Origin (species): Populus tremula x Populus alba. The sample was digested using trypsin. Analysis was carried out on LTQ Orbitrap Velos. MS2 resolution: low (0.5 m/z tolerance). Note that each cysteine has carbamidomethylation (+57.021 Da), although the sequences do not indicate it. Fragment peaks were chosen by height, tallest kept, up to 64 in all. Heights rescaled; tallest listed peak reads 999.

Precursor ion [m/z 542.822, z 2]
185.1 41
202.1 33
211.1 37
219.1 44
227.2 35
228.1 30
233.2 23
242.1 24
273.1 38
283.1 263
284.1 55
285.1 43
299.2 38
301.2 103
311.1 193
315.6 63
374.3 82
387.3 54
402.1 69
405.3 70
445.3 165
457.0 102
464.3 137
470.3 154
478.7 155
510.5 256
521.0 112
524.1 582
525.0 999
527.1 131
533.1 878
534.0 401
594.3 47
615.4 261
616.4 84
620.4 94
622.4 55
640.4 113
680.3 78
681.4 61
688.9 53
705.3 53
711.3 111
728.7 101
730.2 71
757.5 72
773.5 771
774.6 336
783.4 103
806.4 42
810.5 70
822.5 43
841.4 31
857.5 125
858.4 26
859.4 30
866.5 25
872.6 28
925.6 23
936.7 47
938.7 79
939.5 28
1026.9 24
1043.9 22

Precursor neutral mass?
In daltons, 1083.629, from (m/z − 1.00728) × 2.

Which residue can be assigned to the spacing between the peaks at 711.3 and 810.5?
A gap of 99.2 fits valine (V), residue mass 99.1.

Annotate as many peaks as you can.
228.1 [b3] | 374.3 [y3] | 445.3 [y4] | 470.3 [b5] | 478.7 [y9^2+] | 615.4 [y6] | 616.4 [y6 iso1] | 622.4 [b7-18] | 640.4 [b7] | 711.3 [b8] | 728.7 [y7] | 810.5 [b9] | 857.5 [y8] | 858.4 [y8 iso1]

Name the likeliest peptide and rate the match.
GAVELGIAVQK
Reliability: 99%